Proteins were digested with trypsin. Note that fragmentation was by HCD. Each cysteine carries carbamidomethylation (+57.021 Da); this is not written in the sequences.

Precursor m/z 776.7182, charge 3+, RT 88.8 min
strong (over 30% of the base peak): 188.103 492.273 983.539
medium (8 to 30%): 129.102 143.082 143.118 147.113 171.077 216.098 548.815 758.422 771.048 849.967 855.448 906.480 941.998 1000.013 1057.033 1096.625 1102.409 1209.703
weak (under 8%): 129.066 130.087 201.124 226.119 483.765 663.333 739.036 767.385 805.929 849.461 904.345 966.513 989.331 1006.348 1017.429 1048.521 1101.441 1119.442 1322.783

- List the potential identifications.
  #1 NTN(deam)DANSCQIIIPQNQVNRK, probability 0.98

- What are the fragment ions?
  y1 at 147.113 | y6 at 758.422 | y8 at 983.539 | y8 2+ at 492.273 | y9 at 1096.625 | y9 2+ at 548.815 | y10 at 1209.703 | y11 at 1322.783 | y14 2+ at 849.461 | y15 2+ at 906.480 | y16 2+ at 941.998 | y18 2+ at 1057.033 | b2 at 216.098 | b9 at 1006.348 | b10 at 1119.442 | y1-H2O at 129.102 | y1-NH3 at 130.087 | y8-NH3 at 966.513 | y8-NH3 2+ at 483.765 | y18-NH3 2+ at 1048.521 | b9-NH3 at 989.331 | b10-H2O at 1101.441 | b10-NH3 at 1102.409 | a2 at 188.103 | prec-NH3 3+ at 771.048 | int PQ at 226.119 | y14 2+ isotope at 849.967

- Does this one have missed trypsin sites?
  1; cleavage was missed after R19.

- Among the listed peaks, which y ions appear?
  y1, y6, y8, y9, y10, y11, y14, y15, y16 and y18.